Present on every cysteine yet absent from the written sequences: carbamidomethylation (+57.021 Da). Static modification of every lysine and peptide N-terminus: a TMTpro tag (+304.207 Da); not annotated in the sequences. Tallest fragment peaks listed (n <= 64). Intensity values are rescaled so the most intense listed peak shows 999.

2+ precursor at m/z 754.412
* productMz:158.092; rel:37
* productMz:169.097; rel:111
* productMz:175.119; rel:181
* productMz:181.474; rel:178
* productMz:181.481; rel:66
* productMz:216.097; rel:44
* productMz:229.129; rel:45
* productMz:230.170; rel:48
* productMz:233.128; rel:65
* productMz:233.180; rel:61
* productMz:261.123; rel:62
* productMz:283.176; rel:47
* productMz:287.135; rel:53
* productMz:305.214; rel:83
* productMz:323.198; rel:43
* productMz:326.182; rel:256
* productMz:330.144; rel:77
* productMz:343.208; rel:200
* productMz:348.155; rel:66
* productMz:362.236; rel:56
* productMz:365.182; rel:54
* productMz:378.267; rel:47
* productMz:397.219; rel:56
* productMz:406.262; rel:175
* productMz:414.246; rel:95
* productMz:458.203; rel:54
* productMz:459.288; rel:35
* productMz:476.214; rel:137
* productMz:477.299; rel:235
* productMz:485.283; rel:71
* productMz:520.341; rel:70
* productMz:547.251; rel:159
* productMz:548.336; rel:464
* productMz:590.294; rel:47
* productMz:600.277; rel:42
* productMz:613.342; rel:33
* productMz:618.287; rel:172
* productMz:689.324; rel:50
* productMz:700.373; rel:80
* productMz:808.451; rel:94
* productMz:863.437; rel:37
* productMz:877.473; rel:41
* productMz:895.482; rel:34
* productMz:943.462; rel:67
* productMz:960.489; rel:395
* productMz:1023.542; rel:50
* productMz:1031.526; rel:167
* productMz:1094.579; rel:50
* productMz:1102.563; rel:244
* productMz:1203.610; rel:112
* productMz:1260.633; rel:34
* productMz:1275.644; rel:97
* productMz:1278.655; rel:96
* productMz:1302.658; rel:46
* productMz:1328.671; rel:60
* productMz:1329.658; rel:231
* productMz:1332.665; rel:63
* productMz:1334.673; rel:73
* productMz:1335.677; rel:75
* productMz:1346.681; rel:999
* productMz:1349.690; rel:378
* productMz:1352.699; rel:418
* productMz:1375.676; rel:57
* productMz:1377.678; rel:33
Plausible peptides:
* TAAPYSQAAPAR, probability 99%
Intensity explained: 55% | Bonds covered: 10 of 11 | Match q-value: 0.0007 | From protein: Rabphilin-3A (Rph3a, P47708) | Protein positions: 346-357 | Organism: Mus musculus | Specificity: one end was not made by the enzyme | Stretches of unproven order: P10-A11
Matched peaks:
* productMz:158.092; rel:37; assignment:y1-NH3
* productMz:169.097; rel:111; assignment:internal AP
* productMz:175.119; rel:181; assignment:y1
* productMz:181.474; rel:178; assignment:?
* productMz:181.481; rel:66; assignment:?
* productMz:216.097; rel:44; assignment:internal SQ
* productMz:229.129; rel:45; assignment:y2-NH3
* productMz:230.170; rel:48; assignment:?
* productMz:233.128; rel:65; assignment:internal PY-CO
* productMz:233.180; rel:61; assignment:?
* productMz:261.123; rel:62; assignment:internal PY
* productMz:283.176; rel:47; assignment:?
* productMz:287.135; rel:53; assignment:internal SQA
* productMz:305.214; rel:83; assignment:intact tag
* productMz:323.198; rel:43; assignment:?
* productMz:326.182; rel:256; assignment:y3-NH3
* productMz:330.144; rel:77; assignment:internal PYS-H2O
* productMz:343.208; rel:200; assignment:y3
* productMz:348.155; rel:66; assignment:internal PYS
* productMz:362.236; rel:56; assignment:?
* productMz:365.182; rel:54; assignment:?
* productMz:378.267; rel:47; assignment:a1
* productMz:397.219; rel:56; assignment:y4-NH3
* productMz:406.262; rel:175; assignment:b1
* productMz:414.246; rel:95; assignment:y4
* productMz:458.203; rel:54; assignment:?
* productMz:459.288; rel:35; assignment:b2-H2O
* productMz:476.214; rel:137; assignment:internal PYSQ
* productMz:477.299; rel:235; assignment:b2
* productMz:485.283; rel:71; assignment:y5
* productMz:520.341; rel:70; assignment:a3
* productMz:547.251; rel:159; assignment:internal PYSQA
* productMz:548.336; rel:464; assignment:b3
* productMz:590.294; rel:47; assignment:?
* productMz:600.277; rel:42; assignment:?
* productMz:613.342; rel:33; assignment:y6
* productMz:618.287; rel:172; assignment:internal PYSQAA
* productMz:689.324; rel:50; assignment:?
* productMz:700.373; rel:80; assignment:y7
* productMz:808.451; rel:94; assignment:b5
* productMz:863.437; rel:37; assignment:y8
* productMz:877.473; rel:41; assignment:b6-H2O
* productMz:895.482; rel:34; assignment:b6
* productMz:943.462; rel:67; assignment:y9-NH3
* productMz:960.489; rel:395; assignment:y9
* productMz:1023.542; rel:50; assignment:b7
* productMz:1031.526; rel:167; assignment:y10
* productMz:1094.579; rel:50; assignment:b8
* productMz:1102.563; rel:244; assignment:y11
* productMz:1203.610; rel:112; assignment:?
* productMz:1260.633; rel:34; assignment:?
* productMz:1275.644; rel:97; assignment:?
* productMz:1278.655; rel:96; assignment:?
* productMz:1302.658; rel:46; assignment:?
* productMz:1328.671; rel:60; assignment:?
* productMz:1329.658; rel:231; assignment:?
* productMz:1332.665; rel:63; assignment:?
* productMz:1334.673; rel:73; assignment:?
* productMz:1335.677; rel:75; assignment:?
* productMz:1346.681; rel:999; assignment:?
* productMz:1349.690; rel:378; assignment:?
* productMz:1352.699; rel:418; assignment:?
* productMz:1375.676; rel:57; assignment:?
* productMz:1377.678; rel:33; assignment:?

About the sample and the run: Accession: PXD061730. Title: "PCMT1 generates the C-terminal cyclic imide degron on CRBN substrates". Species in the dataset: Homo sapiens and Mus musculus. Sample conditions: run type: fraction series; material: hippocampus; tmt channels: wild type and Crbn knockout mice (4 each); fraction: 4. Proteins were subjected to digestion with trypsin. The measurements used Orbitrap Eclipse as the mass spectrometer and HCD for fragmentation.